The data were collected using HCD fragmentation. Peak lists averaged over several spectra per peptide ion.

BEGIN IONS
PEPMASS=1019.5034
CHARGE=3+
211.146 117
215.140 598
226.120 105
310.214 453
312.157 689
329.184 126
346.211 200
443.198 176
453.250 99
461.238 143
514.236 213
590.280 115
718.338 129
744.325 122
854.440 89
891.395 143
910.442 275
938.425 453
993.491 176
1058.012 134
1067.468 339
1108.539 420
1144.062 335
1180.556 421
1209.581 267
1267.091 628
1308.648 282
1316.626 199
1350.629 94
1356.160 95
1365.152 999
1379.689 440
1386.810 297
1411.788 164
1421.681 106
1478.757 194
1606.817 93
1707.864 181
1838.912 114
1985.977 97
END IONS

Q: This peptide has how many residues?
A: It has 27 residues.

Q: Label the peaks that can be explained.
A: 346.21 is y3+; 461.24 is y4+; 590.28 is y5+; 718.34 is y6+; 938.43 is y8+; 1067.47 is y9+; 1180.56 is y10+; 1308.65 is y11+; 1379.69 is y12+; 1478.76 is y13+; 1606.82 is y14+; 1707.86 is y15+; 854.44 is y15++; 1838.91 is y16+; 1985.98 is y17+; 993.49 is y17++; 1058.01 is y18++; 1108.54 is y19++; 1144.06 is y20++; 1209.58 is y21++; 1267.09 is y22++; 1316.63 is y23++; 1365.15 is y24++; 910.44 is y24+++; 215.14 is b2+; 1356.16 is b24++; 329.18 is y3-NH3+; 310.21 is b3-H2O+; 211.15 is IP internal; 312.16 is PVD internal; 443.20 is PVDM internal; 514.24 is PVDMA internal

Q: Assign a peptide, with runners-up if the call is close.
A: LTIPVDMATEFMTQVAKLEGYQEDQAK, 99%